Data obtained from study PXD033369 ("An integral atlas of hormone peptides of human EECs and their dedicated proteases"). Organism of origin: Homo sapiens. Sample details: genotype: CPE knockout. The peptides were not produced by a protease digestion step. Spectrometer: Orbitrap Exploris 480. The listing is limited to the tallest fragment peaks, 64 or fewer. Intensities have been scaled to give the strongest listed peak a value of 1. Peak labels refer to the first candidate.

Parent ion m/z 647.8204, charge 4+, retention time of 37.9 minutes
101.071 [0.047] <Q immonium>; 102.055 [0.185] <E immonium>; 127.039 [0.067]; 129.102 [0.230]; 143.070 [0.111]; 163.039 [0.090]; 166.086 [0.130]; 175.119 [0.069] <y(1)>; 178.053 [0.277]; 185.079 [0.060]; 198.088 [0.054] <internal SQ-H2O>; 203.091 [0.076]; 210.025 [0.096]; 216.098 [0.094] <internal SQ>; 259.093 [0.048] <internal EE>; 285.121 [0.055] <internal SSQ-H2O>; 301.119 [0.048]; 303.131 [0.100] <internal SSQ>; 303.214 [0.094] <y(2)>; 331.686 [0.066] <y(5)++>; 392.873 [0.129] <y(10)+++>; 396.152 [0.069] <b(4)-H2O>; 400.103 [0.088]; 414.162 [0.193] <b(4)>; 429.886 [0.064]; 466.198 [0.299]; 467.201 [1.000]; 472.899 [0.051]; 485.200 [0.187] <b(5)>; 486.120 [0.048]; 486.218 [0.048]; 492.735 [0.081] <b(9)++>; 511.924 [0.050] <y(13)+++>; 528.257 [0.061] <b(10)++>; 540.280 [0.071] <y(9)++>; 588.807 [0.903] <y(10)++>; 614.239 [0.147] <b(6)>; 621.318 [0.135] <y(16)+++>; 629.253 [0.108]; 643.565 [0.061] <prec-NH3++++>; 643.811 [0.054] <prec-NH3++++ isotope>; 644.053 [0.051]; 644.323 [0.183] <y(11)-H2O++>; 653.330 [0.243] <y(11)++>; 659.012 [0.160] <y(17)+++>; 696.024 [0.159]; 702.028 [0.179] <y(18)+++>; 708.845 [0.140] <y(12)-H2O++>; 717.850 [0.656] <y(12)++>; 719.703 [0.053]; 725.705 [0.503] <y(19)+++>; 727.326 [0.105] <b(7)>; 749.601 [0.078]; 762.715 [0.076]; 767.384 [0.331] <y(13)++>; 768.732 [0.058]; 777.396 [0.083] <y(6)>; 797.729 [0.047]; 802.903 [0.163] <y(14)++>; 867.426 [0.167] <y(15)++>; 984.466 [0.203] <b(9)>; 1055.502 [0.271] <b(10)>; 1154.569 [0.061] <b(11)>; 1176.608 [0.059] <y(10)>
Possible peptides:
1. (-17.03)-QSSQAELKEAVEEPSSKDVMEKR | firm
Share of listed intensity explained: 65%; Cleavages seen: 15 of 22; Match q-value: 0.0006; Protein: Chromogranin-A (CHGA, P10645); Organism: Homo sapiens; Observed mass: 2587.252 Da; Residues whose order the peaks leave open: Q1-Q4, S15-K17, V19-E21